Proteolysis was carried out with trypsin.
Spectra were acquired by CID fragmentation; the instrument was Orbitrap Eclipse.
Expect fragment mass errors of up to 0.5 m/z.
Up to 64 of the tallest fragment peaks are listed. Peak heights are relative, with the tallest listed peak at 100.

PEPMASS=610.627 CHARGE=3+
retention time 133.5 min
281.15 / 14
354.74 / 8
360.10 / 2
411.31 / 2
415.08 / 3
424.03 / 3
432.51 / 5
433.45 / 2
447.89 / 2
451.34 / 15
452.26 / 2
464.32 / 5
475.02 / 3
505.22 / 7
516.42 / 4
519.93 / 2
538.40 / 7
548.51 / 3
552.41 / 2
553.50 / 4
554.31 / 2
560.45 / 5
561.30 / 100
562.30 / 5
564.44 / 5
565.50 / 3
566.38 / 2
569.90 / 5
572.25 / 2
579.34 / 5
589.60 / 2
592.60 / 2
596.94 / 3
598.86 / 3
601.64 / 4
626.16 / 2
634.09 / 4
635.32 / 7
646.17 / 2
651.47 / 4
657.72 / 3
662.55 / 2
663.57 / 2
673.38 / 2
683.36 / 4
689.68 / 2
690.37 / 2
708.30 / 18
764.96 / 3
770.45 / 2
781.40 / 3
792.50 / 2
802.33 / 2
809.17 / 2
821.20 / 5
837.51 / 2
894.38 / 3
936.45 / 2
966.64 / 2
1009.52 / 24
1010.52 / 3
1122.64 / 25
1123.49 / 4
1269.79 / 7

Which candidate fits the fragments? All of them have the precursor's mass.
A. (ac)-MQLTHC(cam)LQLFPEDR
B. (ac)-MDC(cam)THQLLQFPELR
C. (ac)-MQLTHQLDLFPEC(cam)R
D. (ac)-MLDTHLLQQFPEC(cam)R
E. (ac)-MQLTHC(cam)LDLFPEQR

Option C. Match counts for b and y ions: 9 for A, 3 for B, 22 for C, 10 for D and 9 for E.

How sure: secure
Marked peaks: 561.30 [y4], 1122.64 [b9], 1009.52 [b8], 708.30 [y5], 281.15 [y4^2], 354.74 [y5^2], 1269.79 [b10], 464.32 [y3], 562.30 [y4+i], 1123.49 [b9+i], 764.96 [y12^2], 781.40 [b6], 1010.52 [b8+i], 894.38 [b7], 936.45 [y7], 690.37 [y5-H2O]